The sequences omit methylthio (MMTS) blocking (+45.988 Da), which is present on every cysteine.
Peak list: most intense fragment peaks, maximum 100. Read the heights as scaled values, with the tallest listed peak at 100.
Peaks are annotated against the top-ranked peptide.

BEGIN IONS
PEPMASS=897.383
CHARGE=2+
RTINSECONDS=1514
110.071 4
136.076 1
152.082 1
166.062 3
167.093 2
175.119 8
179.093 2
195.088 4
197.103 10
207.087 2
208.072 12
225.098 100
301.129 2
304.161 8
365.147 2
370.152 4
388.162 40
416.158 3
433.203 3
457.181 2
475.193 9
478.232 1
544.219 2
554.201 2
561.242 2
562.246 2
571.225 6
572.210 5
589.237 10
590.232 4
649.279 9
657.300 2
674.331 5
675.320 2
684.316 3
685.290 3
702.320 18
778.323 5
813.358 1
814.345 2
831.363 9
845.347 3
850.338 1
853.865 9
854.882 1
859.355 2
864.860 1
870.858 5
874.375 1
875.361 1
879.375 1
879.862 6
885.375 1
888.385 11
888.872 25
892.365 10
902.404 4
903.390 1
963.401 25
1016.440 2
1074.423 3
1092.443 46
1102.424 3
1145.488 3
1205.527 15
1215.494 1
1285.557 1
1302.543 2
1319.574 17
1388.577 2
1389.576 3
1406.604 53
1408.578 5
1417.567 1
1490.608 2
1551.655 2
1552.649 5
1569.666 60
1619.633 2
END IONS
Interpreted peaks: [(225.10, "b2"), (1569.67, "y13"), (1406.60, "y12"), (1092.44, "y9"), (388.16, "b3"), (963.40, "y8"), (888.87, "p-NH3(2+)"), (702.32, "b6"), (1319.57, "y11"), (1205.53, "y10"), (888.39, "p-H2O(2+)"), (589.24, "b5"), (892.37, "y7"), (197.10, "a2"), (831.36, "b7"), (853.87, "y14(2+)"), (475.19, "b4"), (649.28, "y5"), (304.16, "y2"), (175.12, "y1"), (571.23, "b5-H2O"), (778.32, "y6"), (1552.65, "y13-NH3"), (572.21, "b5-NH3"), (902.40, "b8"), (110.07, "immonium H"), (370.15, "b3-H2O"), (433.20, "y3"), (1074.42, "y9-H2O"), (1145.49, "b10"), (1389.58, "y12-NH3"), (684.32, "b6-H2O"), (685.29, "b6-NH3"), (845.35, "y14-NH3(2+)"), (1302.54, "y11-NH3"), (301.13, "int. HY"), (1551.66, "y13-H2O"), (562.25, "y4"), (207.09, "b2-H2O"), (1016.44, "b9"), (561.24, "a5"), (1490.61, "b13"), (365.15, "int. YSN"), (457.18, "b4-H2O"), (1619.63, "b14"), (813.36, "b7-H2O"), (478.23, "int. YSNI"), (885.38, "b8-NH3"), (1215.49, "b11-NH3"), (136.08, "immonium Y")]
Best match: SHYSNIEANESEEER (confidence 0.99)
Elemental formula: C72H108N22O32
Intensity explained: 88%
Bonds covered: 14 of 14
Neutral mass: 1792.751 Da
Order not shown by the fragments: none

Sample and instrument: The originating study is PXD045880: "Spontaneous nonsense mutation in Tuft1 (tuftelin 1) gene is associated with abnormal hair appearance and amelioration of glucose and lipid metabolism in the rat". The material is from Rattus norvegicus. Experimental condition: strain: BXH6 recombinant inbred; material: liver; genotype: wild type. Protease: trypsin. Instrument: Orbitrap Exploris 480; fragmentation: HCD.